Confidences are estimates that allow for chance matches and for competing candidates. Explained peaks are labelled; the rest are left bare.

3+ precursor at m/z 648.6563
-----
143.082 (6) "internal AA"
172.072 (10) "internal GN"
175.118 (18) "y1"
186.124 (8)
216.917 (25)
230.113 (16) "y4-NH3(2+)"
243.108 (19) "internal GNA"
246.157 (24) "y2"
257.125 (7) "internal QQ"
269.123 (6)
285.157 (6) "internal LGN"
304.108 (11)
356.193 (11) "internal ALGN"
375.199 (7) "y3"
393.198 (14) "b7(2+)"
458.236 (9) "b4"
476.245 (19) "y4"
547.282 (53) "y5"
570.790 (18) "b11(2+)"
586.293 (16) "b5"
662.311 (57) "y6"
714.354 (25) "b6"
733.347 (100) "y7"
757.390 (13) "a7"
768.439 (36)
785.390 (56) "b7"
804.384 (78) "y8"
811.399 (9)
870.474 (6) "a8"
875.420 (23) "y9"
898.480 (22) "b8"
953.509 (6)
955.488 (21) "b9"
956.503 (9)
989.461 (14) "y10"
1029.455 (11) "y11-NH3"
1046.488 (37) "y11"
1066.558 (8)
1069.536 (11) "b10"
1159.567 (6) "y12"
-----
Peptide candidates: {"TREAQQALGNAAADATEAR": "confident, 99%"}
Formula: C77H130N28O31
Theoretical neutral mass: 1942.9457 Da
Mass error: +0.7 ppm
Explained intensity: 86%
From protein: Laminin subunit gamma-1 (LAMC1, F1MD77)
Protein positions: 1404-1422
Protein's organism: Bos taurus
Measured neutral mass: 1942.947 Da

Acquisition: Origin (species): Bos taurus. Recorded for this sample: material: anterior pituitary; time: 21 weeks of age. Cleavage enzyme: trypsin. Fragmentation by HCD; spectra measured on Q Exactive HF.